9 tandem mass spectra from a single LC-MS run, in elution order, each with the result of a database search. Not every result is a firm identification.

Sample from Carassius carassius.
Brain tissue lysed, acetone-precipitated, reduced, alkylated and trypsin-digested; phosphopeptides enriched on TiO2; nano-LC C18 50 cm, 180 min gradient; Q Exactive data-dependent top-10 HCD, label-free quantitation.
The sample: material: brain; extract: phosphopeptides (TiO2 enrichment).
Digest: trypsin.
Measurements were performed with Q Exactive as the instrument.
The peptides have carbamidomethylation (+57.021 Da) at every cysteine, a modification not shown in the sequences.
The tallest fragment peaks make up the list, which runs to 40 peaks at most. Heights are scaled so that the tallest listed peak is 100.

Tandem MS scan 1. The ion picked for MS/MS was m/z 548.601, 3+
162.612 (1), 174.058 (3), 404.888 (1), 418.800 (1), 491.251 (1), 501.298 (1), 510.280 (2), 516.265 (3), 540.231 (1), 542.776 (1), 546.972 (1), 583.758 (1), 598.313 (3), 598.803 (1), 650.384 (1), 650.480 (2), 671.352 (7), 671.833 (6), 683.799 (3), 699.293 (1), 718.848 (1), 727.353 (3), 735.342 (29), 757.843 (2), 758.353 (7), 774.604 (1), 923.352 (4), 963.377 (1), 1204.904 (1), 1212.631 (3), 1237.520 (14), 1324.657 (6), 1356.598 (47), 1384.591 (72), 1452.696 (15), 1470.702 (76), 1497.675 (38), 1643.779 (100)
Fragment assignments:
y10: 1212.631
y10^3: 404.888
y11^2: 671.352
b1: 174.058
b7: 923.352
b8^2: 540.231
b10: 1237.520
b11: 1384.591
b12: 1497.675
y10-NH3^2: 598.313
y11-NH3: 1324.657
y12-NH3^2: 727.353
b11-H2O^2: 683.799
a11: 1356.598
p: 1643.779
Leading candidate: (+42.01)-MEEGYRDRSAFIK 0.90
Modifications: acetylation on the N-terminus
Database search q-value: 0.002
Protein match: Synaptic vesicle glycoprotein 2A (sv2a, A0A6P6R0N7)

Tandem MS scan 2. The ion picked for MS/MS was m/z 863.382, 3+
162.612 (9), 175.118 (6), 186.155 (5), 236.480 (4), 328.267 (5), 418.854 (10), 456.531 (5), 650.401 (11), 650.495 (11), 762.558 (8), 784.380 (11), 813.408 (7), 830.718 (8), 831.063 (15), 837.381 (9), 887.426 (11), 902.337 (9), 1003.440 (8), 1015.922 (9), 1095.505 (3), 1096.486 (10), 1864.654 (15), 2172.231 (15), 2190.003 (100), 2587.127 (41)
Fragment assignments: none made
Leading candidate: no peptide assigned

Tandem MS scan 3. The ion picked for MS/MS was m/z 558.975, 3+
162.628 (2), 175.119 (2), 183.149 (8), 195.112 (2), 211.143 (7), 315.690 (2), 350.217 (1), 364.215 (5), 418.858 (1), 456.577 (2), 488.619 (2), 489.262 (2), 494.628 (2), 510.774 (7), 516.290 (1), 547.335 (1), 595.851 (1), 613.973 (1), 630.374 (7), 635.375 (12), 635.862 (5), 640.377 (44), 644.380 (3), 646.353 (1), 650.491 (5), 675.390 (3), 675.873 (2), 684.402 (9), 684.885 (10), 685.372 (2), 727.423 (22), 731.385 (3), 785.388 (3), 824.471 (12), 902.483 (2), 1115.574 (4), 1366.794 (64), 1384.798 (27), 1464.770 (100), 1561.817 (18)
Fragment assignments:
y1: 175.119
y6: 640.377
y12^3: 456.577
y13: 1464.770
y14: 1561.817
b2: 211.143
y12-H3PO4^2: 635.375
y13-H3PO4: 1366.794
b10-NH3: 1115.574
a2: 183.149
int(PP): 195.112
int(PPRPV): 547.335
Leading candidate: IPPPPRPVT(+79.97)PPLASR 0.35

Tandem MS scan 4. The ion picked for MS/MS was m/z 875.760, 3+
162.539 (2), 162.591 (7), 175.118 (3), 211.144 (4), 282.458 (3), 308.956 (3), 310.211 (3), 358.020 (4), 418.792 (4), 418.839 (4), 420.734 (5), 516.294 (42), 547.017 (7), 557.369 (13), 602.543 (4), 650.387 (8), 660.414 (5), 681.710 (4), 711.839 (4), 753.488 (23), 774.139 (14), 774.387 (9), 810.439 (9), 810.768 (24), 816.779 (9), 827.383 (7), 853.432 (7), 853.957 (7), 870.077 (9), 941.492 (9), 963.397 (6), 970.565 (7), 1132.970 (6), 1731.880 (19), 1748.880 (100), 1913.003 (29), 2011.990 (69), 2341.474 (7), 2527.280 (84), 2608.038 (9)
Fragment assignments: none made
Leading candidate: no reliable match

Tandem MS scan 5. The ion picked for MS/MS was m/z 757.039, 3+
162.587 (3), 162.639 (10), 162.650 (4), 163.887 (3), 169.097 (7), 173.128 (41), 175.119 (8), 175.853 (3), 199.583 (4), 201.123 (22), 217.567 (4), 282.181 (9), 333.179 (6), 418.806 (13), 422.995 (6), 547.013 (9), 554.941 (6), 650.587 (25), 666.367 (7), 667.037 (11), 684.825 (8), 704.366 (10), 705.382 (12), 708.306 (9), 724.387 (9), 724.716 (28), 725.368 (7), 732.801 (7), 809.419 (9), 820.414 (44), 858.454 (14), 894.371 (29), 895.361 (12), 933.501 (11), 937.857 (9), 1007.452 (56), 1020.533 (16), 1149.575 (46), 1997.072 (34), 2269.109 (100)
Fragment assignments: none made
Leading candidate: unknown

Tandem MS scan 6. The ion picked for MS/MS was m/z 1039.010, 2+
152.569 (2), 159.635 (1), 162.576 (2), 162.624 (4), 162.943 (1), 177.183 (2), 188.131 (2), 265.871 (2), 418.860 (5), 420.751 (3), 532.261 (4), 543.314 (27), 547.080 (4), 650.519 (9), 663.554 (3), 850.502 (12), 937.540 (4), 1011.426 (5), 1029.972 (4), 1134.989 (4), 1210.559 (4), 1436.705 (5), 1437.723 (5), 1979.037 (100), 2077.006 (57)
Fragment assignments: none made
Leading candidate: unassigned

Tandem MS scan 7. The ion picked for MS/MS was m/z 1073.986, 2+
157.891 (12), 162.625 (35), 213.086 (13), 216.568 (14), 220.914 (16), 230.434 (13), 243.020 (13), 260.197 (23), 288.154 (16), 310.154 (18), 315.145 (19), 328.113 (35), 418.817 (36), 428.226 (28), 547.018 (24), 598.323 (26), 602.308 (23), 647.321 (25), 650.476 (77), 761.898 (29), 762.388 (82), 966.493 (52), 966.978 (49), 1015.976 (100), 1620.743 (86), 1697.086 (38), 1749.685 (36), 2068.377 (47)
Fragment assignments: none made
Leading candidate: no confident match

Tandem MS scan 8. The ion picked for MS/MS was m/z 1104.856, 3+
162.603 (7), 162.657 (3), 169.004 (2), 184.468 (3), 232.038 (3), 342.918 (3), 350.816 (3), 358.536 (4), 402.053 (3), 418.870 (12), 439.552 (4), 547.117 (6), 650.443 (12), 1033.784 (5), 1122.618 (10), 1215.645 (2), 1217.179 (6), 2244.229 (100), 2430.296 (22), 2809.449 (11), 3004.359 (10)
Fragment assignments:
y21: 2244.229
y21^2: 1122.618
y23: 2430.296
y23^2: 1215.645
Leading candidate: ADS(+79.97)GEDDLGEPVDLGENEAVALAEPVVRPLR 0.60

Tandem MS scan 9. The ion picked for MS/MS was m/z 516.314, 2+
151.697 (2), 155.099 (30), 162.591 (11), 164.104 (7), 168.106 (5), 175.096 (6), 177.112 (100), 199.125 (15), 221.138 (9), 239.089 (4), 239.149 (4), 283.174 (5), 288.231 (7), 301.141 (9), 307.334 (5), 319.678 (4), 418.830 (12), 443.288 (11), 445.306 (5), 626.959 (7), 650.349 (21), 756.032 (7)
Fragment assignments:
y4: 445.306
Leading candidate: SRTLEGKLK 0.60